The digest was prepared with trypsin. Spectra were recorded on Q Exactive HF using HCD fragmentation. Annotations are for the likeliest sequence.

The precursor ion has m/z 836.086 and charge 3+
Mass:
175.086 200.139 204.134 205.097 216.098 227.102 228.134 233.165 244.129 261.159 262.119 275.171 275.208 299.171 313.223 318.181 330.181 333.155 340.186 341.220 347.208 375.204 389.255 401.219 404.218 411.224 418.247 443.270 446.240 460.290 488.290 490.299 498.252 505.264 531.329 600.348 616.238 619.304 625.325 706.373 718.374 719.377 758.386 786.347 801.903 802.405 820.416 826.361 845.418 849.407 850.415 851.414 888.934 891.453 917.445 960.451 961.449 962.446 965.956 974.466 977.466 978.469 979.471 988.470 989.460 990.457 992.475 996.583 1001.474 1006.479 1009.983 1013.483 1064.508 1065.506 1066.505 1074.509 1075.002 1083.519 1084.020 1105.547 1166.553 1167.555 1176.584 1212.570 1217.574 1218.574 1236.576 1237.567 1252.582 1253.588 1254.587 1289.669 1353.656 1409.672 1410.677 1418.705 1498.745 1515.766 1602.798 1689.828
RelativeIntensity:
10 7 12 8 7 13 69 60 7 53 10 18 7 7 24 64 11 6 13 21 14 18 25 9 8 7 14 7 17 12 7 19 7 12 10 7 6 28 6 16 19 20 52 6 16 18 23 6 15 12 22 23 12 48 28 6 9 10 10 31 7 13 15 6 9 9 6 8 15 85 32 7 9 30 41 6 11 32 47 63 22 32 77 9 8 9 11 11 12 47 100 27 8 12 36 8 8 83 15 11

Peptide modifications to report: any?
No, nothing to report.

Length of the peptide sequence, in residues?
The peptide has 25 residues.

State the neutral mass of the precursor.
2505.236 Da, where the mass equals 3 times (m/z − 1.00728).

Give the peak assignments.
275.208 y2+ +KK
490.299 y4+ +SQ
706.373 y6+ +SE
820.416 y7+ +N
891.453 y8+ +A
1006.479 y9+ +D
1105.547 y10+ +V
1176.584 y11+ +A
1289.669 y12+ +L
1418.705 y13+ +E
1515.766 y14+ +P
758.386 y14++
1602.798 y15+ +S
801.903 y15++
1689.828 y16+ +S
845.418 y16++
888.934 y17++ +S
917.445 y18++ +G
974.466 y19++ +N
1009.983 y20++ +A
1083.519 y21++ +F
228.134 b3+ +GGL
341.220 b4+ +I
488.290 b5+ +F
1217.574 b13+
802.405 y7-H2O+
988.470 y9-H2O+
989.460 y9-NH3+
1498.745 y14-NH3+
965.956 y19-NH3++
1001.474 y20-NH3++
1074.509 y21-H2O++
1075.002 y21-NH3++
200.139 a3+
313.223 a4+
460.290 a5+
216.098 internal SQ
227.102 internal PE
333.155 internal FAN
340.186 internal PEL
411.224 internal PELA
446.240 internal IFAN
990.457 y9-NH3+ iso1
1084.020 y21++ iso1
1218.574 b13+ iso1

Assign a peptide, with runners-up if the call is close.
GGLIFANGSSSPELAVDANSESQKK
Confidence: very high, 99%
Likely interfering peptide: LFGVSTSQMVNTEAGK [z=2] - y2+ 204.134, b2+ 261.159, y3+ 275.171, b3+ 318.181, y5+ 505.264, y6+ 619.304, y7+ 718.374, y9+ 977.466, y10+ 1064.508, y12+ 1252.582